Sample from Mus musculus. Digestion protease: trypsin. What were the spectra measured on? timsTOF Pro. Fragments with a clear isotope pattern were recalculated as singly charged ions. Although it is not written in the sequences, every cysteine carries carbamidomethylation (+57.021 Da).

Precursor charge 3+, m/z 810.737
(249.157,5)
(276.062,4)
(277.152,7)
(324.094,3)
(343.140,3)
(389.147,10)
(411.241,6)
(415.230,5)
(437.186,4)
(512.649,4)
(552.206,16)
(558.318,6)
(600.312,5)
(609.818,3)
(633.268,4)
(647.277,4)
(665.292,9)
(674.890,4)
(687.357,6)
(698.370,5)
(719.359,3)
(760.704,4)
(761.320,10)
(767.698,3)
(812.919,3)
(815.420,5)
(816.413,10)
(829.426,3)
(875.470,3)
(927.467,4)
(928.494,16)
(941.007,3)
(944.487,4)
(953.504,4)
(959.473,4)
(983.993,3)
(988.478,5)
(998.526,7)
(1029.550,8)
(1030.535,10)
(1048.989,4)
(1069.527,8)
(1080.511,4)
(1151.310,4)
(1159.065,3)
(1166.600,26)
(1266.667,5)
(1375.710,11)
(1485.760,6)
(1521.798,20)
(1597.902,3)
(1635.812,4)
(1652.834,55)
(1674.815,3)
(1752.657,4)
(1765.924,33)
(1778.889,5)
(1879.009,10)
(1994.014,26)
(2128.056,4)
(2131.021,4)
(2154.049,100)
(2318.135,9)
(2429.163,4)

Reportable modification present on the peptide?
None.

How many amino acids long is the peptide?
Residue count: 19.

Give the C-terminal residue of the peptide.
Residue: arginine (R).

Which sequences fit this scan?
LYCDLLMQQVHTIQEFVHR
P(correct): 99%

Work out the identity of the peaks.
y17 = 2154.049 | y13 = 1652.834 | y14 = 1765.924 | y16 = 1994.014 | y9 = 1166.600 | y12 = 1521.798 | b4 = 552.206 | y7 = 928.494 | y11-H2O = 1375.710 | y15 = 1879.009 | internal-CDL = 389.147 | b5 = 665.292 | y8 = 1029.550 | b2 = 277.152 | y5 = 687.357 | y4 = 558.318 | y3 = 411.241 | a2 = 249.157 | y6 = 815.420 | b3 = 437.186 | y13-NH3 = 1635.812 | b5-H2O = 647.277 | y18²⁺ = 1159.065

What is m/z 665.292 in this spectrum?
The peak at m/z 665.292 is b5: the first 5 residues (LYCDL), charge 1+.

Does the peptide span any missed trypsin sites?
None present.

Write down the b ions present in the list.
b2, b3, b4 and b5.

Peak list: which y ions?
y3, y4, y5, y6, y7, y8, y9, y12, y13, y14, y15, y16, y17 and y18.